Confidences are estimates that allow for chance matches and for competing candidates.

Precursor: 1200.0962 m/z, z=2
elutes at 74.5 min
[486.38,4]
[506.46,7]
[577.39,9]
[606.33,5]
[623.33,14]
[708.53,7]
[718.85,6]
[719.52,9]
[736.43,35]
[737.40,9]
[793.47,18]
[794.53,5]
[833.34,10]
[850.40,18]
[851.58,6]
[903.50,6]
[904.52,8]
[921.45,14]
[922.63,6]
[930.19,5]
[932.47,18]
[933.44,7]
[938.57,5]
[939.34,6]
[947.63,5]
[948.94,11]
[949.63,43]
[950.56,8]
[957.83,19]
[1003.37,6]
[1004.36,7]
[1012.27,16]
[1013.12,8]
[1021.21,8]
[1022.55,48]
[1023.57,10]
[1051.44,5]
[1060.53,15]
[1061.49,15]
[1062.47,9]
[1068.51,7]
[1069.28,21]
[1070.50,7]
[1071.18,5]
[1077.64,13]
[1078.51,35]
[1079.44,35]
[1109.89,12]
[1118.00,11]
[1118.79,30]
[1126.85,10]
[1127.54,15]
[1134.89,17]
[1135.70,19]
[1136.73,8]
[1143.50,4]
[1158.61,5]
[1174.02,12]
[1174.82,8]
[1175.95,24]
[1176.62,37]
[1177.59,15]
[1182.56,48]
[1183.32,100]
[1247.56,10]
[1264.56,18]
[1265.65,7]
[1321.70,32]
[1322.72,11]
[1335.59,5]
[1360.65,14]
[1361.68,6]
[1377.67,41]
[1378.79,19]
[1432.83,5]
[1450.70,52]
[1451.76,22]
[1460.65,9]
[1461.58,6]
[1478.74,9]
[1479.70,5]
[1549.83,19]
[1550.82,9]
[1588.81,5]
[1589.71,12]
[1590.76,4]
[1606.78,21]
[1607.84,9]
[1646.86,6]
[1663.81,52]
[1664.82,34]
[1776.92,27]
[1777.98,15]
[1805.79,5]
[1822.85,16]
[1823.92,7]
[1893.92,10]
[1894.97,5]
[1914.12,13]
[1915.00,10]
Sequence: NQNEHLNVEDALTQSEAFLVK
Conf.: confident, 99%
Also possible: nothing close
Modified residues: none; Chemical formula: C103H163N29O37; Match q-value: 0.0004
Assigned peaks:
506.46 → y4
577.39 → y5
606.33 → b5-NH3
623.33 → b5
736.43 → b6
737.40 → b6+i
793.47 → y7
794.53 → y7+i
833.34 → b7-NH3
850.40 → b7
851.58 → b7+i
903.50 → y8-H2O
904.52 → y8-NH3
921.45 → y8 or a8
932.47 → b8-NH3
933.44 → b8-NH3+i
949.63 → b8
950.56 → b8+i
1022.55 → y9
1023.57 → y9+i
1060.53 → b9-H2O
1077.64 → b19(2+)
1078.51 → b9
1135.70 → y10
1136.73 → y10+i
1247.56 → b11-NH3
1264.56 → b11
1265.65 → b11+i
1321.70 → y12
1322.72 → y12+i
1360.65 → b12-NH3
1361.68 → b12-NH3+i
1377.67 → b12
1378.79 → b12+i
1432.83 → y13-H2O
1450.70 → y13
1451.76 → y13+i
1460.65 → b13-H2O
1478.74 → b13
1479.70 → b13+i
1549.83 → y14
1550.82 → y14+i
1588.81 → b14-H2O
1589.71 → b14-NH3
1590.76 → b14-NH3+i
1606.78 → b14
1607.84 → b14+i
1646.86 → y15-NH3
1663.81 → y15
1664.82 → y15+i
1776.92 → y16
1777.98 → y16+i
1805.79 → b16-NH3
1822.85 → b16
1823.92 → b16+i
1893.92 → b17
1894.97 → b17+i
1914.12 → y17
1915.00 → y17+i

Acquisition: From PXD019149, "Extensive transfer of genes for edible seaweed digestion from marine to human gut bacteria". The material is from Bacteroides thetaiotaomicron. Sample conditions: strain: 3731. Peptides were produced with trypsin as the protease. Mass spectrometer: LTQ Orbitrap Classic. Fragmentation method: CID. MS2 resolution: low (0.5 m/z tolerance).